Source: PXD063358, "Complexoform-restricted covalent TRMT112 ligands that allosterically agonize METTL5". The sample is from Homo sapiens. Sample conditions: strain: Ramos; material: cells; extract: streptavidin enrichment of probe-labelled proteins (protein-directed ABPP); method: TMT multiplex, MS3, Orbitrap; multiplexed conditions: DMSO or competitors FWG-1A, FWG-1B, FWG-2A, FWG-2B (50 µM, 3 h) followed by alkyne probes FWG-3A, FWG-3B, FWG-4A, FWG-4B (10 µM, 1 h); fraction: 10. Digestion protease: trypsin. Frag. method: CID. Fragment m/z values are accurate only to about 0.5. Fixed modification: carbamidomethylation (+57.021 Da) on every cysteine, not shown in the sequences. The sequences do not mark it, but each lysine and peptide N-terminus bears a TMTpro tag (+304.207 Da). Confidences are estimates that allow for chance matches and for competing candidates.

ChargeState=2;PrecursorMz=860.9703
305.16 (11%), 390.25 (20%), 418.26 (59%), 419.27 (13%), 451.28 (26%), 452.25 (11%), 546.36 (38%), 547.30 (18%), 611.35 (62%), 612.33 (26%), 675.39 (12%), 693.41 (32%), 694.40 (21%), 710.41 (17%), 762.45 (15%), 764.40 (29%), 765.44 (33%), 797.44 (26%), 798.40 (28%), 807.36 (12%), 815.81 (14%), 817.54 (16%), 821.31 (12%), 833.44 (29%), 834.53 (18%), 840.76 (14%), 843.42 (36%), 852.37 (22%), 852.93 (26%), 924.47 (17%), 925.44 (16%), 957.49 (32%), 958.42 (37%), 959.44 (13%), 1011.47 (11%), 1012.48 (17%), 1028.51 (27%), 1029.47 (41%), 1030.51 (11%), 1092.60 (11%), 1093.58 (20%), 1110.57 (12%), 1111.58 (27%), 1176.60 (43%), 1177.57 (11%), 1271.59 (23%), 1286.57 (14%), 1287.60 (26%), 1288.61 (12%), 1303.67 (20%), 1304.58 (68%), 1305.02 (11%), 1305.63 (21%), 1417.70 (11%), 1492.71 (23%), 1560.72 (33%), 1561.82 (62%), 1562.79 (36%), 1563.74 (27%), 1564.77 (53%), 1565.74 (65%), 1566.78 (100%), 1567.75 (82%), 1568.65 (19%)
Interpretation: IQFACSVCK (confident, 99%)
Elemental formula: C63[13C]14H127N15[15N]4O20S2
Calculated monoisotopic mass: 1719.9297 Da
Precursor error: -2.1 ppm
Backbone bonds with an ion: 8 of 8
Taxon: Homo sapiens
Measured neutral mass: 1719.926 Da
Order taken from the database: none
Peaks accounted for: {"y2": 611.35, "b1": 418.26, "b2": 546.36, "b3": 693.41, "y5": 957.49, "b4": 764.40, "y6": 1028.51, "y2 isotope": 612.33, "y1": 451.28, "y4": 797.44, "a1": 390.25, "b7-NH3": 1093.58, "y8": 1303.67, "b2 isotope": 547.30, "y3": 710.41, "b5": 924.47, "y8-NH3": 1286.57, "b1 isotope": 419.27, "b3-H2O": 675.39, "b7": 1110.57, "b7-H2O": 1092.60, "b6": 1011.47, "y1 isotope": 452.25}